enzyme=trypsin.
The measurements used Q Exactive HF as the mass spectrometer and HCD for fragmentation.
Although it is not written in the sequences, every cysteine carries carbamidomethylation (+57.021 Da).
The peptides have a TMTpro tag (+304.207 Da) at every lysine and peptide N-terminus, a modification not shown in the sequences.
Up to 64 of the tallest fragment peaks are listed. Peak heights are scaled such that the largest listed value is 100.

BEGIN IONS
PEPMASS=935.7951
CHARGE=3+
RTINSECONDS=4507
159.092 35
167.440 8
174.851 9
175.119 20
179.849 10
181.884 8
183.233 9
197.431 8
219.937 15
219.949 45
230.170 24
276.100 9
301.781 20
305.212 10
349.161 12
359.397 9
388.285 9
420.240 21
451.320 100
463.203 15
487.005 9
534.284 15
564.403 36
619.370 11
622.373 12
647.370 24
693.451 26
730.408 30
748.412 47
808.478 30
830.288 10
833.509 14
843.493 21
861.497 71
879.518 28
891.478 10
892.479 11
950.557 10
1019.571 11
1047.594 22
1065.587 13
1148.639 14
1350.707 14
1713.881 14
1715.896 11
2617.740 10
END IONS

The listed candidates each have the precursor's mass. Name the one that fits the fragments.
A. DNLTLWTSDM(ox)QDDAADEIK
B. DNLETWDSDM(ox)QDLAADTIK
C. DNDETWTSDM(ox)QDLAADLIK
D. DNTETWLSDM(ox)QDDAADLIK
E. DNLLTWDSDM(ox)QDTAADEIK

A, that is, DNLTLWTSDM(ox)QDDAADEIK.

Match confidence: confident
Fragment ions: y1 451.320; b5 861.497; b4 748.412; y2 564.403; W immonium 159.092; b4-18 730.408; y4 808.478; y5 879.518; y3 693.451; b3 647.370; b6 1047.594; b5-18 843.493; b1 420.240; b2 534.284; a5 833.509; b9 1350.707; b7 1148.639; y7 1065.587; a3 619.370; y6 950.557